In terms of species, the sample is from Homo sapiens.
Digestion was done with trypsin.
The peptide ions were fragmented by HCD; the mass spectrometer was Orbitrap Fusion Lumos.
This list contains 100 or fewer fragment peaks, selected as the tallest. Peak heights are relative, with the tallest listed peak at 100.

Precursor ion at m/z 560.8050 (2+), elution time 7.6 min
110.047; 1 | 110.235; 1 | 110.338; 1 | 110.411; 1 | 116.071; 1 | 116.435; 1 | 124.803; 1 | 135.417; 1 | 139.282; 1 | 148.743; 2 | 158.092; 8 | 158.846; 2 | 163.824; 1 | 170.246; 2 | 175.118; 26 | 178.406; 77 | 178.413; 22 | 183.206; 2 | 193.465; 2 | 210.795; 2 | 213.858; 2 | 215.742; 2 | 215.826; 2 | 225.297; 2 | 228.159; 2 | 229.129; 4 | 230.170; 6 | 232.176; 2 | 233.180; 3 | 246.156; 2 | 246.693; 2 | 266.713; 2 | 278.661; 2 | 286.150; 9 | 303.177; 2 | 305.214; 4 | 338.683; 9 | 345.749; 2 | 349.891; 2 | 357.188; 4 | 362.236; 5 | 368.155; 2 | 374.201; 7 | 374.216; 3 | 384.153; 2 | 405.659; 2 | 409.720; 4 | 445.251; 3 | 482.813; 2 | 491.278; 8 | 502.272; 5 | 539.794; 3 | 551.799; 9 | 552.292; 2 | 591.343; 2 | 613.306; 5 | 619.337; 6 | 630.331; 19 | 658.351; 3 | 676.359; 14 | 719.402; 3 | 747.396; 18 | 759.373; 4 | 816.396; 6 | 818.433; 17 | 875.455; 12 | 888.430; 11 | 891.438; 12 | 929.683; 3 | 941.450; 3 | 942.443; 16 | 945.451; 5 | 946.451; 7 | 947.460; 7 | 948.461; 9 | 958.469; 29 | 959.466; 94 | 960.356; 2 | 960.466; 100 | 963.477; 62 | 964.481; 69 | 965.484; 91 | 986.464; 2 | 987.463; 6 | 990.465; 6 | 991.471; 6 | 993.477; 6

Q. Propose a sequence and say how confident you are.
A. (+304.21)-GEQGAAGAR, confident

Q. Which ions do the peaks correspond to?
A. 175.118: y1, 246.156: y2, 303.177: y3, 374.216: y4, 445.251: y5, 502.272: y6, 630.331: y7, 759.373: y8, 362.236: b1, 491.278: b2, 619.337: b3, 676.359: b4, 747.396: b5, 818.433: b6, 875.455: b7, 158.092: y1-NH3, 229.129: y2-NH3, 286.150: y3-NH3, 357.188: y4-NH3, 613.306: y7-NH3, 658.351: b4-H2O, 591.343: a3, 719.402: a5, 551.799: prec-H2O^2, 552.292: prec-NH3^2, 305.214: intact tag

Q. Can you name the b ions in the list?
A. b1, b2, b3, b4, b5, b6 and b7.

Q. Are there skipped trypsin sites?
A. It has none.

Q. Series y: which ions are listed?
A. y1, y2, y3, y4, y5, y6, y7 and y8.

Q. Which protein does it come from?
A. N-acetylglucosamine-6-phosphate deacetylase (AMDHD2, Q9Y303), residues 3 to 11.